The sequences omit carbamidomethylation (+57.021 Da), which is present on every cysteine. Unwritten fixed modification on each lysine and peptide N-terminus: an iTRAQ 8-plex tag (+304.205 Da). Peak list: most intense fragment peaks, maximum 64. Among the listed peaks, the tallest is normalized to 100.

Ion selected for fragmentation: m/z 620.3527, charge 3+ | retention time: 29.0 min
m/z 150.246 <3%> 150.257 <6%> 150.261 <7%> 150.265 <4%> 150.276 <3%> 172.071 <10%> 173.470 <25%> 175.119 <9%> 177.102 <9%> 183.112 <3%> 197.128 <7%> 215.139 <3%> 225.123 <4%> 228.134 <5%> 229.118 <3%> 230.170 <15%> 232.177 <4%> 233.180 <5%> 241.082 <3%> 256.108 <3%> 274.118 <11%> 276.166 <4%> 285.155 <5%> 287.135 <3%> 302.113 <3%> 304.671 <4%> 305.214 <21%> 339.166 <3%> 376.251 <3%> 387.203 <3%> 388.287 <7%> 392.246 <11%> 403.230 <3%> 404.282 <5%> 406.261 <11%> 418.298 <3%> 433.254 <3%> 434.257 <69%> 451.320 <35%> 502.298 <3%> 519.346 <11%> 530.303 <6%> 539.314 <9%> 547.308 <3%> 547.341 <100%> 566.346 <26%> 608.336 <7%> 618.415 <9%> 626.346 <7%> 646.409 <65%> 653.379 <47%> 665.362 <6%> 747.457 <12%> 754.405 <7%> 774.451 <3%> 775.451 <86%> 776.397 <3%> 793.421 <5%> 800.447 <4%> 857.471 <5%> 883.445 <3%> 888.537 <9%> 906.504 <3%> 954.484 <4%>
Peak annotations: 547.341 b_2 | 775.451 b_4 | 434.257 b_1 | 646.409 b_3 | 653.379 y_3 | 451.320 y_1 | 566.346 y_2 | 305.214 whole tag | 747.457 a_4 | 406.261 a_1 | 519.346 a_2 | 172.071 internal-NG | 888.537 b_5 | 618.415 a_3 | 857.471 y_5 | 285.155 internal-LNG | 228.134 internal-LN | 954.484 y_6-NH3 | 800.447 y_4 | 229.118 internal-VE
Peptide call: ELVELNGFSDK
Estimated confidence: almost certain, 99%
Chemical formula: C69[13C]14H135N19[15N]2O26 | Calculated monoisotopic mass: 1858.0298 Da | Explained intensity: 69% | Bond coverage: 10 of 10 | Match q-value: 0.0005 | From protein: Protein arginine N-methyltransferase 1 (HMT1, P38074) | Location: 98-108 | Species: Saccharomyces cerevisiae | Measured neutral mass: 1858.036 Da | Residues the ladder does not order: none

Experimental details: The sample was sourced from Saccharomyces cerevisiae. Digest: trypsin. Precursor fragmentation: HCD.